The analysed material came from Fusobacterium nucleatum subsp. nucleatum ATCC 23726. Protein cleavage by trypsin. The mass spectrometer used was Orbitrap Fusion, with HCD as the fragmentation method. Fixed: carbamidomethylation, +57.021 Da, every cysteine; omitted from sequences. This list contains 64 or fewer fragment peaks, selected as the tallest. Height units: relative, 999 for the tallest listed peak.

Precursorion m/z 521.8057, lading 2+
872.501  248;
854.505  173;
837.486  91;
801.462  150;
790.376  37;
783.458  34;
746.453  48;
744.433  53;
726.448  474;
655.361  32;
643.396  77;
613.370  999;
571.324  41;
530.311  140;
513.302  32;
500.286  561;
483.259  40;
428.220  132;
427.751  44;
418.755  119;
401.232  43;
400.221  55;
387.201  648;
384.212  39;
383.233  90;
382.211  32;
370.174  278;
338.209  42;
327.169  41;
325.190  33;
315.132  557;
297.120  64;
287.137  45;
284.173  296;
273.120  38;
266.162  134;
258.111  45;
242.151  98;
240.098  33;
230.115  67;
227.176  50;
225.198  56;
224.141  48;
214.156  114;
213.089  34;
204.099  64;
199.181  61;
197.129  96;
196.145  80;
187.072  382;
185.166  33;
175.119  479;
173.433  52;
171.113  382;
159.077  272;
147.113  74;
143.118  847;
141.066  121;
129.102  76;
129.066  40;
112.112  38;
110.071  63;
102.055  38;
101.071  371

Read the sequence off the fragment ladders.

The precursor sits at m/z 521.8057 with charge 2+, so the neutral mass is 1041.597 Da.

Start at 19.018 (water plus a proton) and follow the y series from the C-terminus:
y1 147.113: +128.095 = K
y2 284.173: +137.060 = H
y3 383.233: +99.060 = V
y4 530.311: +147.078 = F
y5 643.396: +113.085 = L/I
y6 744.433: +101.037 = T
y7 801.462: +57.029 = G
y8 872.501: +71.039 = A
Intact peptide (MH+) less the final y ion: 170.10 = tentatively A + V, or G + L/I, order unknown

b fragments, read from the N-terminus, starting with one proton (1.007):
b2 171.113: +170.106 = tentatively A + V, or G + L/I, order unknown
b3 242.151: +71.038 = A
b5 400.221: +158.070 = tentatively A + S, or G + T, order unknown
b6 513.302: +113.081 = L/I

Reading, N- to C-terminus: [170.106]AGTLFVHK (unresolved stretches are given as masses). L = Leu or Ile.

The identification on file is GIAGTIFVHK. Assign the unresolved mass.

GI accounts for the 170.106 gap (calc. 170.106).
Whole peptide: calculated 1041.597 Da, measured 1041.597.

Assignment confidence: secure
What each peak is: immonium H 110.071, y1-H2O 129.102, a2 143.118, y1 147.113, b2 171.113, a3 214.156, b3-H2O 224.141, int. AGT 230.115, b3 242.151, y2-H2O 266.162, y2 284.173, b5-H2O 382.211, y3 383.233, b5 400.221, y7++ 401.232, y8-H2O++ 427.751, b6 513.302, y4 530.311, y5 643.396, y6 744.433, y7-H2O 783.458, y7 801.462, y8-H2O 854.505, y8 872.501
Probably co-isolated: GEQIIIPDR (2+, m/z 520.79): y1 175.119, b2 187.072, b3 315.132, y3 387.201, y4 500.286, y5 613.370, y6 726.448